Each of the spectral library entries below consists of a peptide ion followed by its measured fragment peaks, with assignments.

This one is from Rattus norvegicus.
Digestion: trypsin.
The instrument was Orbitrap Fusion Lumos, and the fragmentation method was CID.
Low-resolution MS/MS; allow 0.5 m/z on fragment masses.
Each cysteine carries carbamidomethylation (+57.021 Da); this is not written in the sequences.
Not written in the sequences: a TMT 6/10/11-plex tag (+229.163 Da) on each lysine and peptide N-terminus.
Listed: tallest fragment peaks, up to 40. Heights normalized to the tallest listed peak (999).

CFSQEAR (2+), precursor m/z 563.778
- 881.4 (999) b5
- 531.7 (558)
- 246.2 (459) y2
- 554.9 (301) p-H2O++
- 952.5 (207) b6
- 969.4 (177)
- 968.4 (150)
- 752.3 (135) b4
- 737.3 (103) y6
- 853.4 (94) a5
- 970.4 (92)
- 537.2 (91) b2
- 699.0 (89)
- 545.8 (88)
- 972.4 (76)
- 897.3 (75)
- 542.9 (74)
- 390.2 (73) b1
- 624.3 (73) b3
- 882.4 (52) b5 M+1
- 655.7 (52)
- 175.2 (50) y1
- 229.2 (45)
- 518.3 (45)
- 532.5 (45)
- 661.1 (43)
- 230.2 (43)
- 441.1 (38)
- 530.5 (38)
- 590.2 (37) y5
- 466.7 (37)
- 476.3 (36)
- 287.3 (35)
- 548.8 (34)
- 840.4 (34)
- 362.3 (34) a1
- 693.5 (30)
- 951.4 (30)
- 367.7 (30)
- 700.0 (30)
Est. probability: 0.98